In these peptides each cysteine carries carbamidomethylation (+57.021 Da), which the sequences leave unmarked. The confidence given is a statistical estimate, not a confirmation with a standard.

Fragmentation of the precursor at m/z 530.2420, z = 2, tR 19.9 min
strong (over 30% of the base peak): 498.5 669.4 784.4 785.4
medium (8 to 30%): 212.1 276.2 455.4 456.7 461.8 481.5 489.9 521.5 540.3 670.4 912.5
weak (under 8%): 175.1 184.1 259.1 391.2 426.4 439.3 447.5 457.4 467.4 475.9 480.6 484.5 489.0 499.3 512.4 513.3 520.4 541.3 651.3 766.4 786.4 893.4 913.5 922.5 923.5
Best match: M(ox)KDETTYR
Match confidence: firm
Modified residues: oxidation on M1
Elemental formula: C43H70N12O17S
Theoretical neutral mass: 1058.4703 Da
Precursor mass error: -0.8 ppm
Neutral mass: 1058.469 Da
Peak annotations:
- y1, 175.1
- y3, 439.3
- y4, 540.3
- y5, 669.4
- y6, 784.4
- y7, 912.5
- y7^2+, 456.7
- b2, 276.2
- b3, 391.2
- y5-H2O, 651.3
- y6-H2O, 766.4
- b2-NH3, 259.1
- prec-H2O^2+, 521.5
- y4 13C, 541.3
- y5 13C, 670.4
- y6 13C, 785.4
- y7 13C, 913.5

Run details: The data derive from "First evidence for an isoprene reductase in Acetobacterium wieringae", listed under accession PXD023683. The sample: organism: enrichment culture (Acetobacterium wieringae and Comamonas sp.); material: cells; medium: H2/bicarbonate minimal medium; treatment: isoprene; time: 10 days. The protease here was trypsin. The instrument in this experiment was Orbitrap Fusion Lumos; ions were fragmented by HCD. Fragment masses are of low resolution, good to about 0.5 m/z.